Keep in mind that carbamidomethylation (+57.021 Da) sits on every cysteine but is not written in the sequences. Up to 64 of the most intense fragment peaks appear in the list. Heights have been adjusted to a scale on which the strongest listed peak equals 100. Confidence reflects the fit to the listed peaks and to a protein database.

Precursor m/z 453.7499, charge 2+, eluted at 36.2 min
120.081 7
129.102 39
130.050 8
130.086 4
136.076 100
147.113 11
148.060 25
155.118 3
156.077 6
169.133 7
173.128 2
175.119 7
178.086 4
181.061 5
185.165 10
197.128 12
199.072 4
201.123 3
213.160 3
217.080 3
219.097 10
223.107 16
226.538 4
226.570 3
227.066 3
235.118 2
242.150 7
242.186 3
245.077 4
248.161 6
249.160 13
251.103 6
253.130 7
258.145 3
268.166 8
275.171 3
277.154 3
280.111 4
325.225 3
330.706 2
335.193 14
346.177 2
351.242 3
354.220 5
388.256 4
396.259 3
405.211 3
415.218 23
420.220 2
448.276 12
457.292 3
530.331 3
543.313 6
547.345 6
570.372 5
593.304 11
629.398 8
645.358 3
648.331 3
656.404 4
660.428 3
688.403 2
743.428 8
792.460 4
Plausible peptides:
- YSLKPVAE (prob. 0.99)
Modifications: none; Precursor mass error: -0.6 ppm; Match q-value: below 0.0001; Protein match: Phosphoglycerate kinase (pgk, H9UA74); Taxon: Fervidobacterium pennivorans; Observed mass: 905.485 Da; Cleavage: one end was not made by the enzyme; Order taken from the database: P5-V6
Interpreted peaks: 136.08 is Y immonium; 148.06 is y1; 415.22 is y4; 223.11 is a2; 197.13 is int. PV; 219.10 is y2; 743.43 is y7; 268.17 is int. PVA; 130.05 is y1-H2O; 169.13 is int. PV-CO; 251.10 is b2; 543.31 is y5; 656.40 is y6; 396.26 is int. KPVA; 201.12 is int. SL; 242.19 is int. LK; 325.23 is int. KPV; 346.18 is b3-H2O; 688.40 is b6; 173.13 is int. SL-CO

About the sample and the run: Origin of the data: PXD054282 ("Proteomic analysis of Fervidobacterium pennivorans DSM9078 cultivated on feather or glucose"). Organism: Fervidobacterium pennivorans DSM 9078. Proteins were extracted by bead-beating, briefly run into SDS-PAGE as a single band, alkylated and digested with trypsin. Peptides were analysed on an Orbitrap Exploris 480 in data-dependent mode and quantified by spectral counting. Conditions of this sample: strain: DSM 9078; genome: CP003260. Proteins were subjected to digestion with trypsin. Spectrometer: Orbitrap Exploris 480.